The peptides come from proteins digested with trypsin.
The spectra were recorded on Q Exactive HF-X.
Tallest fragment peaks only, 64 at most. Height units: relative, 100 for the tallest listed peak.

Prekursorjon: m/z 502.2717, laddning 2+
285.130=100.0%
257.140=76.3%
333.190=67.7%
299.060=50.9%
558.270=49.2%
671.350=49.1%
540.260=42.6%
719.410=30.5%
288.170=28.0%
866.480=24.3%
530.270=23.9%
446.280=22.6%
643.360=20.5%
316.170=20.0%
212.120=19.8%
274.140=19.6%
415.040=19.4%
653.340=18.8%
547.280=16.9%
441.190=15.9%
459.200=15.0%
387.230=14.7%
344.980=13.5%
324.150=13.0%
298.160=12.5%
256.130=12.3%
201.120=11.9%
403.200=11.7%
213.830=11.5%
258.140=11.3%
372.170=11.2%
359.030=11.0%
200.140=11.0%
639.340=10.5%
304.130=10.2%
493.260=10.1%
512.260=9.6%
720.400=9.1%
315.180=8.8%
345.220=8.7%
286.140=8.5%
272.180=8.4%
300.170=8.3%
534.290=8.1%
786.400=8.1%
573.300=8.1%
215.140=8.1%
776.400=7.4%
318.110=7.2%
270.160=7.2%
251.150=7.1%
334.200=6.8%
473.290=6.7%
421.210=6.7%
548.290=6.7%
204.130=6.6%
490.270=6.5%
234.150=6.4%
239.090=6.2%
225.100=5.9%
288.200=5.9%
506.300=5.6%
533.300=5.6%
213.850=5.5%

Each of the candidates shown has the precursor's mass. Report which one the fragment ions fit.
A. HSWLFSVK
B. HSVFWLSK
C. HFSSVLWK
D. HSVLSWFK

Option C. Series b and y, matched ions: 2 for A, 3 for B, 9 for C and 2 for D.

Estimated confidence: 0.99
Peak identities:
* 256.13 = SSV-H2O internal
* 257.14 = a2
* 274.14 = SSV internal
* 285.13 = b2
* 300.17 = LW internal
* 315.18 = y2-H2O
* 316.17 = y2-NH3
* 333.19 = y2
* 372.17 = b3
* 421.21 = FSSV internal
* 441.19 = b4-H2O
* 446.28 = y3
* 459.20 = b4
* 493.26 = precursor-H2O++
* 530.27 = a5
* 540.26 = b5-H2O
* 558.27 = b5
* 643.36 = a6
* 653.34 = b6-H2O
* 671.35 = b6
* 719.41 = y6
* 866.48 = y7